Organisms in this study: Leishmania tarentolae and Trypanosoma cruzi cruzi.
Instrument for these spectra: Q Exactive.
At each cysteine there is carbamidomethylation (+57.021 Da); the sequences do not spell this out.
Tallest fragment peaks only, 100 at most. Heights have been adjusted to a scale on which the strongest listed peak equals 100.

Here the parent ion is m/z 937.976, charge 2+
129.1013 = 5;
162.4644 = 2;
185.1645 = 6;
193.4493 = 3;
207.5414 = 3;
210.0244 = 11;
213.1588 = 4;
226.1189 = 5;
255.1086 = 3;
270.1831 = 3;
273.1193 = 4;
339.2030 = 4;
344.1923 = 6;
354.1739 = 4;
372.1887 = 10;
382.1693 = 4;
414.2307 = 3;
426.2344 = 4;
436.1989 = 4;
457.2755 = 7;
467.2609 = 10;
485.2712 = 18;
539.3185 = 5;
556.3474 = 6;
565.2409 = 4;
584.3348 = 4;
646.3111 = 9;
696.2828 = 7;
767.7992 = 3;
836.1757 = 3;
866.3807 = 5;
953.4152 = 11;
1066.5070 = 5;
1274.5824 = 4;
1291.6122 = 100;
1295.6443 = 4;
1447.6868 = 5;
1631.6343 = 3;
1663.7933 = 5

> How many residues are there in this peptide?
Number of residues: 18.

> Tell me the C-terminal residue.
Arginine (R).

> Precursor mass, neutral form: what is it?
1873.937 Da, calculated as (m/z − 1.00728) × 2.

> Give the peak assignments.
{"1291.6122": "y11", "485.2712": "b6", "953.4152": "y8", "467.2609": "b6-H2O", "646.3111": "y11²⁺", "457.2755": "a6", "696.2828": "y5", "556.3474": "a7", "185.1645": "a2", "1447.6868": "y13", "1066.5070": "y9", "226.1189": "int(PQ)", "866.3807": "y7", "213.1588": "b2", "1274.5824": "y11-NH3", "436.1989": "y3", "339.2030": "int(PQL)", "273.1193": "int(AGSG)", "426.2344": "int(PQLS)", "565.2409": "y4", "584.3348": "b7"}

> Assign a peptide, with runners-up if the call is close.
LVAGSGVPQLSAVMECTR (confidence 0.99)

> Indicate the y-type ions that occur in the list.
y3, y4, y5, y7, y8, y9, y11 and y13.

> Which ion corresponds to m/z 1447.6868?
m/z 1447.6868 = y13; the last 13 residues (GVPQLSAVMECTR), charge 1+.